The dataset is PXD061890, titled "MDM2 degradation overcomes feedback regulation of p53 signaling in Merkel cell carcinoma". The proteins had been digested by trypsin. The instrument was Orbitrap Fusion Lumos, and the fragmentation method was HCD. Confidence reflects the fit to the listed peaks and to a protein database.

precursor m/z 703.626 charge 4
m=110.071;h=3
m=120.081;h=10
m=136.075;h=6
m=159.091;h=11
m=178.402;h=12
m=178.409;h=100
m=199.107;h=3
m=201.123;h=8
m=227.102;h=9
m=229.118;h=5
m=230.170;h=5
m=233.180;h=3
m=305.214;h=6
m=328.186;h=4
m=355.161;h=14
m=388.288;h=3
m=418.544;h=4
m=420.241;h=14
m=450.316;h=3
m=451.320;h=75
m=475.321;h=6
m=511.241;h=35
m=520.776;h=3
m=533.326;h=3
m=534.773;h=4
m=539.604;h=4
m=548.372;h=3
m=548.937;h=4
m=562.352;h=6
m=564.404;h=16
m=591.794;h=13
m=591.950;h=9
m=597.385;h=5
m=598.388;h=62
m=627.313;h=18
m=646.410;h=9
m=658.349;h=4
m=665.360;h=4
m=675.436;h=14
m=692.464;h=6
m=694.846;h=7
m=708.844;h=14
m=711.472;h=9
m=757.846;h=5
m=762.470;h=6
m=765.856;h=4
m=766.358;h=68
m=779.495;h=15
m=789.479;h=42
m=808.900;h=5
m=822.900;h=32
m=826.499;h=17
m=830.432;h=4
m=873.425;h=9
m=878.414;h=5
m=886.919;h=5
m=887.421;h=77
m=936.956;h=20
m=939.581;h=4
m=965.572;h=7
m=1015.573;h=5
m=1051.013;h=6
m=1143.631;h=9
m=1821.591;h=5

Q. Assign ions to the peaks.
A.
110.07 imm H
120.08 imm F
136.08 imm Y
201.12 internal-DL-CO
229.12 internal-DL
305.21 intact tag
328.19 internal-VID
418.54 b9^3
420.24 b1
451.32 y1
511.24 b11^3
534.77 b7^2
548.94 b12^3
591.79 b8^2
591.95 b13^3
598.39 y2
627.31 b9^2
658.35 b3
708.84 b10^2
711.47 y3
757.85 b11-NH3^2
766.36 b11^2
822.90 b12^2
826.50 y4
830.43 b5
878.41 b13-H2O^2
887.42 b13^2
936.96 b14^2
939.58 y5
1051.01 b16^2

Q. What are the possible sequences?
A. [TMTpro]-N[Deamidated]THATTHNAYDLEVIDIFK[TMTpro] (prob. 99%)

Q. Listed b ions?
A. b1, b3, b5, b7, b8, b9, b10, b11, b12, b13, b14 and b16.